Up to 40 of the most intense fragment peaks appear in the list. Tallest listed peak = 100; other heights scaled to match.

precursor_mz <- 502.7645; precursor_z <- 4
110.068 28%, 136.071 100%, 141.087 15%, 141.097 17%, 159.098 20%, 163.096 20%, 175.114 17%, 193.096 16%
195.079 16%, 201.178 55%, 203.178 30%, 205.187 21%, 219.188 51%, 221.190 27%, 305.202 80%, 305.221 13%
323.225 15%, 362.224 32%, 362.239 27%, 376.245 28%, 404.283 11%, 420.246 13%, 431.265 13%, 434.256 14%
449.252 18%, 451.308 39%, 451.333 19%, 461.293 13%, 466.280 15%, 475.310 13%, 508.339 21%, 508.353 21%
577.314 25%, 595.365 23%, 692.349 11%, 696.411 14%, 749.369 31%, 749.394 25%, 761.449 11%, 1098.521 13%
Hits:
- [+304.2054]-GSQDGYGEITTSGK[+304.2054] - near certain, 99%
Error: -4.0 ppm
Protein's organism: Arachis hypogaea
Measured neutral mass: 2007.029 Da
Stretches of unproven order: S2-Q3, Y6-E8, I9-T10, G13-K14
Fragment matches: {"362.239": "b(1)", "508.339": "y(2)", "577.314": "b(3)", "595.365": "y(3)", "692.349": "b(4)", "696.411": "y(4)", "749.369": "b(5)", "1098.521": "b(8)"}

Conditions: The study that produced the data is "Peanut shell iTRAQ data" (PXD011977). The sample under study is from Arachis hypogaea. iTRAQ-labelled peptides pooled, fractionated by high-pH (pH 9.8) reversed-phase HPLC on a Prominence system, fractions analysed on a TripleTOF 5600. Recorded for this sample: run type: fraction series; material: shell; extract: high-pH reversed-phase peptide fraction; itraq channels: mixed treatment conditions. Protease: trypsin. Source instrument: TripleTOF 5600.